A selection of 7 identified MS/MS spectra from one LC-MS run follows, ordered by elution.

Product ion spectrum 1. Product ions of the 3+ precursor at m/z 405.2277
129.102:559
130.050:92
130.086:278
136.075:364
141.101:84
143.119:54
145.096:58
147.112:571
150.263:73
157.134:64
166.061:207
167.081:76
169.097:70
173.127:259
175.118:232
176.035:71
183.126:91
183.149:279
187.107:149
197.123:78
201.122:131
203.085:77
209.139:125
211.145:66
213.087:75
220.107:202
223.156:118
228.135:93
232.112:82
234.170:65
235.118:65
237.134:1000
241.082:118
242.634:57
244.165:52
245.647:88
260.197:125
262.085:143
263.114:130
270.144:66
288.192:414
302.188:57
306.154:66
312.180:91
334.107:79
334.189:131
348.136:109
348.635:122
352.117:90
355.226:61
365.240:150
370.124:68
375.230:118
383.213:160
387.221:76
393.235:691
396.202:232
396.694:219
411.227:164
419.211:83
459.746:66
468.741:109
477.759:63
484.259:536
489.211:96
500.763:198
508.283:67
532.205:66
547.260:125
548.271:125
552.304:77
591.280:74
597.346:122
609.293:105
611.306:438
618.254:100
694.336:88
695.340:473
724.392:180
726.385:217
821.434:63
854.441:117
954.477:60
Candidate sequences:
* RVHPISTM[+31.9898]IK 85%
* anything else 15%
Ions assigned: 129.102 y1-H2O+, 130.086 y1-NH3+, 147.112 y1+, 197.123 b3++, 237.134 b4-NH3++, 245.647 b4++, 260.197 y2+, 302.188 b5++, 306.154 y5++, 334.107 internal-STM[+31.9898]-H2O, 334.189 internal-VHP, 352.117 internal-STM[+31.9898], 365.240 a3+, 375.230 b3-H2O+, 387.221 b7-H2O++, 393.235 b3+, 411.227 y7++, 468.741 b8-H2O++, 611.306 y5+, 724.392 y6+, 821.434 y7+, 954.477 b8+

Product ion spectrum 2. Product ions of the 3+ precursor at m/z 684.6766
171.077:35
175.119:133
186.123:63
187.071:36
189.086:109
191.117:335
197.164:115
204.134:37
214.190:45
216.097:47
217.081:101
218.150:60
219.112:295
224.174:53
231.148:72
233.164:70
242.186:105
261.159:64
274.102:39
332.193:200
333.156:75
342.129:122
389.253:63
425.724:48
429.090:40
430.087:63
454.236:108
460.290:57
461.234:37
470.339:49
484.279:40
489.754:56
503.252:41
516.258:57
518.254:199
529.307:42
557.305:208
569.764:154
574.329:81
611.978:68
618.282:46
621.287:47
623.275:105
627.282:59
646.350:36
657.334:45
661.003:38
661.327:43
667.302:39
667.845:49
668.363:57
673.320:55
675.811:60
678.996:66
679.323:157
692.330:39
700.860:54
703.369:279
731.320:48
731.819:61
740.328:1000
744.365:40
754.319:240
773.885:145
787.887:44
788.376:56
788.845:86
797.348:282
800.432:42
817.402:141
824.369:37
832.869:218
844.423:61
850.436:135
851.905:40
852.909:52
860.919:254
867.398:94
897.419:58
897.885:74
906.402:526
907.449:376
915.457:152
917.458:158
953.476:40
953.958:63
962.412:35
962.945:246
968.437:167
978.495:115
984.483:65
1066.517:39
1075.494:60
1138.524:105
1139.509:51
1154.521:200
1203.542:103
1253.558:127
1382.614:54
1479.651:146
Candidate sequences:
* AFLSSPDHVNRPIN[+0.9840]GNGKQ 85%
* AFLSSPDHVNRPINGN[+0.9840]GKQ 10%
The doubt is over which residue is modified.
Ions assigned for the leading candidate: 191.117 a2+, 219.112 b2+, 332.193 b3+, 503.252 y5+, 611.978 y17+++, 618.282 y6+, 661.327 b12++, 667.845 y12++, 678.996 prec-NH3+++, 773.885 y14++, 817.402 y15++, 851.905 b16-H2O++, 860.919 b16++, 917.458 y17++, 953.476 b18++

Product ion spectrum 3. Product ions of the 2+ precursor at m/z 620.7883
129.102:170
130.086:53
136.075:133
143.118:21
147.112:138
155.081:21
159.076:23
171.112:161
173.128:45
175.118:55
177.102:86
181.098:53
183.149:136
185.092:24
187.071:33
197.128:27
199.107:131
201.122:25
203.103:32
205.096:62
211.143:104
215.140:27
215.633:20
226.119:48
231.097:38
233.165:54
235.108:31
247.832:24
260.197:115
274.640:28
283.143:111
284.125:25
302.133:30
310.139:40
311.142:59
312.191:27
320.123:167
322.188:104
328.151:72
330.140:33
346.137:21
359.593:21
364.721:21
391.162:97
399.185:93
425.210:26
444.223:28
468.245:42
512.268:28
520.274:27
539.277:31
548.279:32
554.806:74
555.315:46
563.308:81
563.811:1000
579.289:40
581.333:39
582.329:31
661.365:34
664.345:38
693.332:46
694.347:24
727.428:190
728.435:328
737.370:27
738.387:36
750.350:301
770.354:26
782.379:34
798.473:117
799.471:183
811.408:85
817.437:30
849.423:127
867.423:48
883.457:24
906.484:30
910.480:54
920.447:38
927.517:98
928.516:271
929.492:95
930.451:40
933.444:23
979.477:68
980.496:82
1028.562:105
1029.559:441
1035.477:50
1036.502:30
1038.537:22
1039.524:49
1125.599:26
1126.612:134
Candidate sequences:
* GFDAVGNAADFR via the M+1 peak 99%
Ions assigned: 175.118 y1+, 177.102 a2+, 205.096 b2+, 320.123 b3+, 322.188 y2+, 391.162 b4+, 425.210 y8++, 579.289 y5+, 693.332 y6+, 750.350 y7+, 849.423 y8+, 920.447 y9+, 1035.477 y10+

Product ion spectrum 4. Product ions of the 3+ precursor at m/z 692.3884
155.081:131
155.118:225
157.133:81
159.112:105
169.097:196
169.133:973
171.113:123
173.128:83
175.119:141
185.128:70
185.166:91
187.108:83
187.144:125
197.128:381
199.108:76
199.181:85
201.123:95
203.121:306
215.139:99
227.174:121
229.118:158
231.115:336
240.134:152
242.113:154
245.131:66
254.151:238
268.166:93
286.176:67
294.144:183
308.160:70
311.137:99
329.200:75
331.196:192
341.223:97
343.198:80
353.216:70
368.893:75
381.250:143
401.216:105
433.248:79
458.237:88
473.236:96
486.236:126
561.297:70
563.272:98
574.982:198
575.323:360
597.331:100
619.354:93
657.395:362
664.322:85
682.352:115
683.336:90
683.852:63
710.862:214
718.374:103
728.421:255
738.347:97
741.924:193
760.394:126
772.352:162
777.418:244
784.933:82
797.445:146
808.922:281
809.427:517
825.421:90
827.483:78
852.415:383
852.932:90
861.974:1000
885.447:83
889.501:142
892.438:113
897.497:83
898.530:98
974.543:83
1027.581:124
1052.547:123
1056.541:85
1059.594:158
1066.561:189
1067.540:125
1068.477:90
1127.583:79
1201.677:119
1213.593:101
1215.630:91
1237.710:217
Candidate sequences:
* GVPVPGSPFPLEAVAPTKPSK 99%
Ions assigned: 242.113 internal-PGS, 254.151 b3+, 268.166 internal-VAP, 329.200 y6++, 331.196 y3+, 353.216 b4+, 486.236 internal-PGSPF, 619.354 y12++, 657.395 y6+, 728.421 y7+, 784.933 y15++, 827.483 y8+, 861.974 y17++, 898.530 y9+, 1027.581 y10+, 1237.710 y12+

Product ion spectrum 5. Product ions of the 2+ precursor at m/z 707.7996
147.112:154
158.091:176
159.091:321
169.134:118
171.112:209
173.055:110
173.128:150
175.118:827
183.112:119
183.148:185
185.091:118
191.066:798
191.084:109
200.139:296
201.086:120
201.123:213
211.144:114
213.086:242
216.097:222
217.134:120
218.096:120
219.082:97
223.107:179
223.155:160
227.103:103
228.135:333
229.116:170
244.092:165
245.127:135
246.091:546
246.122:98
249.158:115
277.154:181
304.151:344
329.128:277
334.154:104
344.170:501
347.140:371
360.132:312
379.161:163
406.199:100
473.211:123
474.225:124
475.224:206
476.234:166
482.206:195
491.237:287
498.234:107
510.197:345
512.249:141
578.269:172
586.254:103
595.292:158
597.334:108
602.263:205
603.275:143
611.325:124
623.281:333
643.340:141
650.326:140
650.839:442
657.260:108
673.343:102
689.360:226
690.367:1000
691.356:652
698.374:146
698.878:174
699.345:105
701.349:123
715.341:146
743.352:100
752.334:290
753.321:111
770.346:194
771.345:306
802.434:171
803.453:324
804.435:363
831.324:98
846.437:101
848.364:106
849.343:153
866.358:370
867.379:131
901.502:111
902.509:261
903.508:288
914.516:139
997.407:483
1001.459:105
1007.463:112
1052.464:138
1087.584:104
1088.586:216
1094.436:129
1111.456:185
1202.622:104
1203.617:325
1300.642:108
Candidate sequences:
* MSQYLENMNIGD 99%
Ions assigned: 173.055 y2-H2O+, 191.066 y2+, 191.084 a2+, 219.082 b2+, 304.151 y3+, 329.128 b3-H2O+, 347.140 b3+, 360.132 internal-NMN, 379.161 internal-SQY, 406.199 internal-YLE, 482.206 a4+, 510.197 b4+, 595.292 a5+, 623.281 b5+, 752.334 b6+, 848.364 b7-H2O+, 849.343 b7-NH3+, 866.358 b7+, 997.407 b8+, 1094.436 b9-NH3+, 1111.456 b9+

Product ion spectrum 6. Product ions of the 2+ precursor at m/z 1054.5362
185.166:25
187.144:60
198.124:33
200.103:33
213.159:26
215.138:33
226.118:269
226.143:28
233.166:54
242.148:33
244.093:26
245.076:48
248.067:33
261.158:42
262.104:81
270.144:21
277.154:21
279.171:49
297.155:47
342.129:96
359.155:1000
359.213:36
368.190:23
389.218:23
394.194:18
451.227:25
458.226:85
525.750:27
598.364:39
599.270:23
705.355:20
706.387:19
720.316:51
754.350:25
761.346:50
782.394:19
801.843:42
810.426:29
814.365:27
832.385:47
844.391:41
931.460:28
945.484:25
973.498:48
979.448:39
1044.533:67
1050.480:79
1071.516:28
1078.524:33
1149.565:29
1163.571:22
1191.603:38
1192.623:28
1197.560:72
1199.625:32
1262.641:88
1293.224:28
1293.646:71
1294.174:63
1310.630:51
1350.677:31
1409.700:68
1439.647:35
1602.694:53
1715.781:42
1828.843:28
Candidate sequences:
* VLPAQATEYAFAFIQVPQD 99%
Ions assigned: 185.166 a2+, 198.124 internal-PQ-CO, 200.103 internal-AQ, 213.159 b2+, 226.118 internal-PQ, 233.166 internal-FI-CO, 242.148 internal-IQ, 244.093 y2-H2O+, 245.076 y2-NH3+, 261.158 internal-FI, 262.104 y2+, 297.155 internal-PAQ, 342.129 y3-NH3+, 359.155 y3+, 368.190 internal-PAQA, 389.218 internal-FIQ, 458.226 y4+, 810.426 b8+, 973.498 b9+, 1044.533 b10+, 1191.603 b11+, 1262.641 b12+, 1409.700 b13+

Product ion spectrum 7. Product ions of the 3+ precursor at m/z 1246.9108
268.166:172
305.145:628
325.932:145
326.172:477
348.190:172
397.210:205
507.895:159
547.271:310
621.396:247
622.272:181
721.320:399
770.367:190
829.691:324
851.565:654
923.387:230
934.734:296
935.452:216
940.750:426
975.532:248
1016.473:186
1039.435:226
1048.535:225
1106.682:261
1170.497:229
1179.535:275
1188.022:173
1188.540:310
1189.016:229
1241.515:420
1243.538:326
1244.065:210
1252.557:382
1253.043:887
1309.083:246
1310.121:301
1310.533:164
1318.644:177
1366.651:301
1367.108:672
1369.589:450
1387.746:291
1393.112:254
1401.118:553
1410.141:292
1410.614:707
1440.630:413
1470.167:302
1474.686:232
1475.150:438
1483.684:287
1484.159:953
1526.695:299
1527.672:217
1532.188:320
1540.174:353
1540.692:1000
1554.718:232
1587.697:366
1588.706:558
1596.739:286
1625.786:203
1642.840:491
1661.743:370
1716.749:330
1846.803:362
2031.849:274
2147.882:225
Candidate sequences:
* DVLGMQHEEMAQAFEEWNKTELDSFLIEITAN 99%
Ions assigned: 305.145 y3+, 348.190 internal-SFL, 547.271 y5+, 923.387 b16++, 1039.435 b9+, 1170.497 b10+, 1179.535 b20-NH3++, 1188.022 b20++, 1241.515 b11+, 1243.538 b21-H2O++, 1252.557 b21++, 1309.083 b22++, 1369.589 b12+, 1401.118 b24-H2O++, 1410.141 b24++, 1440.630 b13+, 1475.150 b25-NH3++, 1540.174 b26++, 1587.697 b14+, 1588.706 b14+ 13C, 1596.739 b27++, 1716.749 b15+, 2031.849 b17+

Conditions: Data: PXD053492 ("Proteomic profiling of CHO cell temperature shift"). organism=Cricetulus griseus. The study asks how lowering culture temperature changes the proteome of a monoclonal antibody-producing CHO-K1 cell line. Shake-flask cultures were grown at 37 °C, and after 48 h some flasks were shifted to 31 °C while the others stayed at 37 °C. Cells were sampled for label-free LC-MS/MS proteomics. The sample: strain: CHO-K1 (monoclonal antibody producing); material: cells; medium: SFM-II; treatment: temperature shift to 31 °C. Digestion enzyme: trypsin. Fragmentation was carried out by HCD, with Orbitrap Eclipse as the instrument.